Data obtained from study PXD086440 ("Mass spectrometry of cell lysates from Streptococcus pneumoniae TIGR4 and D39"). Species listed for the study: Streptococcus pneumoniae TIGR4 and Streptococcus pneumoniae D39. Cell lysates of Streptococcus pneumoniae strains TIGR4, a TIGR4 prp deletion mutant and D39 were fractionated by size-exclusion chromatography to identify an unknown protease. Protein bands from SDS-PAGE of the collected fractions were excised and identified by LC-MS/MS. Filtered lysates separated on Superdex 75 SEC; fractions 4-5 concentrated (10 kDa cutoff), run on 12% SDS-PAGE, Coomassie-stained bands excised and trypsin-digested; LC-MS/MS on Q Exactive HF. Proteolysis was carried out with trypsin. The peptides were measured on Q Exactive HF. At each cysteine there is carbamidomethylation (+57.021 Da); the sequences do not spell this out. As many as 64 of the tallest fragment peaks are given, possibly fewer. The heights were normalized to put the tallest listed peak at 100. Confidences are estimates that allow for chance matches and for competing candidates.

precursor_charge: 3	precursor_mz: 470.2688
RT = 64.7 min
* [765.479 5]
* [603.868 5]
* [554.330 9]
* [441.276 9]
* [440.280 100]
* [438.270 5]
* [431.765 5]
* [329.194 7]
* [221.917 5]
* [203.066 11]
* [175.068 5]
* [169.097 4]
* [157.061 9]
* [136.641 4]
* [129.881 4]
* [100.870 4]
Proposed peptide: SDVLDPALLRPGR - strong
Modifications: none
Chemical formula: C61H105N19O19
Calculated monoisotopic mass: 1407.7834 Da
Precursor mass error: +0.8 ppm
Matched intensity: 79%
Bonds covered: 4 of 12
Neutral mass: 1407.785 Da
Peak assignments: {"int PA": 169.097, "a2": 175.068, "b2": 203.066, "y3": 329.194, "y8-NH3^2": 431.765, "y8^2": 440.280, "y10^2": 554.330, "y11^2": 603.868, "y7-NH3": 765.479}